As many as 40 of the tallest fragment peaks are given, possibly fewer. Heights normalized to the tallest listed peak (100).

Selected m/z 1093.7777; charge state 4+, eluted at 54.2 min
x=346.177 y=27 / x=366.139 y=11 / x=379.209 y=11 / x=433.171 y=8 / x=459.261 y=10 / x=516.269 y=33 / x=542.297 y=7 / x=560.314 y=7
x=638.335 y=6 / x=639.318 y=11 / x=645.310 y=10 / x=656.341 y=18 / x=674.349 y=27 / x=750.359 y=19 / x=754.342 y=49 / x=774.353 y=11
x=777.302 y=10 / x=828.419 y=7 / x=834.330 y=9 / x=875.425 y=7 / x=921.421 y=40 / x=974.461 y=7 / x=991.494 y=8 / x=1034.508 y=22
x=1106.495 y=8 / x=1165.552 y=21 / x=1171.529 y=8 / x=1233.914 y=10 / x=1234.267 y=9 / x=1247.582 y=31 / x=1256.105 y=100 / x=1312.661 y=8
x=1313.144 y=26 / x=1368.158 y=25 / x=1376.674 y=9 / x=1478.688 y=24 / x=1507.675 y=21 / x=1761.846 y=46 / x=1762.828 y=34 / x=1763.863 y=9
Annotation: [(379.209, "y3 +GFR"), (516.269, "y4 +H"), (645.310, "y5 +E"), (774.353, "y6 +E"), (921.421, "y7 +F"), (1034.508, "y8 +I"), (1165.552, "y9 +M"), (1478.688, "y12 +GQQ"), (1761.846, "y15 +PSV"), (1256.105, "y22++"), (1312.661, "y23++ +L"), (875.425, "y23+++"), (1376.674, "y24++ +Q"), (346.177, "b3 +TPF"), (459.261, "b4 +I"), (560.314, "b5 +T"), (674.349, "b6 +N"), (828.419, "b8 +PG"), (991.494, "b9 +Y"), (1507.675, "b14"), (1247.582, "y22-NH3++"), (1368.158, "y24-NH3++"), (542.297, "b5-H2O"), (656.341, "b6-H2O"), (974.461, "b9-NH3"), (433.171, "internal PGYD")]
Putative peptide: TPFITNPGYDTENGIQLPGTTHQQPSVGQQMIFEEHGFR, very strong, 98%
Modifications: none
Molecular formula: C193H287N53O62S
Intensity explained: 71%
Bond coverage: 19 of 38
From protein: Fibronectin (Fn1, P11276)
Taxon: Mus musculus
Order not shown by the fragments: T1-F3, P7-G8, D10-G14, P18-Q24, P25-V27, G28-Q30, G37-R39

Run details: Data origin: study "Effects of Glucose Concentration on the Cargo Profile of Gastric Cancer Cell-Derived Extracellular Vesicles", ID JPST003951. The sample originates from Mus musculus. Recorded for this sample: strain: GAN-KP gastric cancer cells; material: extracellular vesicles from conditioned medium. The sample was digested using trypsin. Data were collected on Q Exactive.